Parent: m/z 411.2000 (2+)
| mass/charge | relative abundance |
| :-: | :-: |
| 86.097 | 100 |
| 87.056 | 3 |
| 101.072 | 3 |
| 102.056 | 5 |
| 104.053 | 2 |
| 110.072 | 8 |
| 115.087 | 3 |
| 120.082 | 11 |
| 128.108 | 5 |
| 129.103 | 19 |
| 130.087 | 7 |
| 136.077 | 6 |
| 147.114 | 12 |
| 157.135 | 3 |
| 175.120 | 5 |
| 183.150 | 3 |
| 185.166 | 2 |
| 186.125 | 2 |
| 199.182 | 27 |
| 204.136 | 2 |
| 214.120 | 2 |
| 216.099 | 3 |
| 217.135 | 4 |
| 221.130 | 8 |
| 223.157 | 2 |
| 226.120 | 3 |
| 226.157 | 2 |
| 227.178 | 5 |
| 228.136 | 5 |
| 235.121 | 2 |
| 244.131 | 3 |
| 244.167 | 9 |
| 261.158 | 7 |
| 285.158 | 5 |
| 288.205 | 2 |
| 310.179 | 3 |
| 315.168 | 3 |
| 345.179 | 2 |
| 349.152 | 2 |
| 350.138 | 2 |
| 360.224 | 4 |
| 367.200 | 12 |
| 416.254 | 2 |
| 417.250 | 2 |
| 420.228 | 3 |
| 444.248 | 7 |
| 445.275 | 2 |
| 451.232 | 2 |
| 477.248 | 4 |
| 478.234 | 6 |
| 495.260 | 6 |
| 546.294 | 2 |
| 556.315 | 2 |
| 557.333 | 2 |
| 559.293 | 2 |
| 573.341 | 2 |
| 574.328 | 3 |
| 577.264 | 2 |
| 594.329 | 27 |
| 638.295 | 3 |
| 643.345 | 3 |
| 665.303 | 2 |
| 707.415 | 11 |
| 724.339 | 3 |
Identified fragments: 147.114: y1+ +K, 244.167: y2+ +P, 577.264: y5+ +DSM, 724.339: y6+ +F, 129.103: y1-H2O+, 130.087: y1-NH3+, 226.157: y2-H2O+, 217.135: a2+, 104.053: Imm-M, 120.082: Imm-F
Shortlist:
1. PFDSMPK (70%)

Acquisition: Derived from Bombyx mori. Recorded for this sample: material: whole animal; time: egg, freshly laid (white); stage: egg. Enzyme used for proteolysis: trypsin. Fragmentation by HCD; spectra measured on Orbitrap Exploris 480.